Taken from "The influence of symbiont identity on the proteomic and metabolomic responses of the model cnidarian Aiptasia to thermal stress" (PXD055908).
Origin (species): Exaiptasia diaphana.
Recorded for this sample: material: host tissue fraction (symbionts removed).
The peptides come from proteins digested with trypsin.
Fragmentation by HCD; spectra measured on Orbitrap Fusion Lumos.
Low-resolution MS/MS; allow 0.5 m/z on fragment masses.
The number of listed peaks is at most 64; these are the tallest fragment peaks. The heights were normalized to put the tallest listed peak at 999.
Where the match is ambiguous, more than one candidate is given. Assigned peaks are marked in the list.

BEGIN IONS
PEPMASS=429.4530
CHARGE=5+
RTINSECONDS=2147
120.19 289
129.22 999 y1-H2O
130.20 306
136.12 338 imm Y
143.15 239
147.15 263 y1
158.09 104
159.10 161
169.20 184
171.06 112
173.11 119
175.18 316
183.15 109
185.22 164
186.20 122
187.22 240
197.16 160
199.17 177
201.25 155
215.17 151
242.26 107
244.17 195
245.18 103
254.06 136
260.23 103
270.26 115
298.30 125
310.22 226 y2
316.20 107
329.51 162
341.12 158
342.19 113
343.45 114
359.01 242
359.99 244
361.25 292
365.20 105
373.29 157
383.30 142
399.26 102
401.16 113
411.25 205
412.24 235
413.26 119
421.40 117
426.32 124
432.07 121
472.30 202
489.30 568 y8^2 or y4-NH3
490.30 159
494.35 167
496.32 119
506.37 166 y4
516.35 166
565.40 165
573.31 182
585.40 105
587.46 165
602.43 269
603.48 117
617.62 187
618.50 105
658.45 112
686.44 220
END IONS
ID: SGIKPVTLIKEDVKEPVYK, 0.90
Elemental formula: C99H167N23O29 | Calculated monoisotopic mass: 2142.2300 Da | Mass error: -0.6 ppm | Share of listed intensity explained: 21% | Bonds covered: 3 of 18 | Protein: DOMON domain-containing protein (A0A913WZZ9) | Protein positions: 184-202 | Observed mass: 2142.229 Da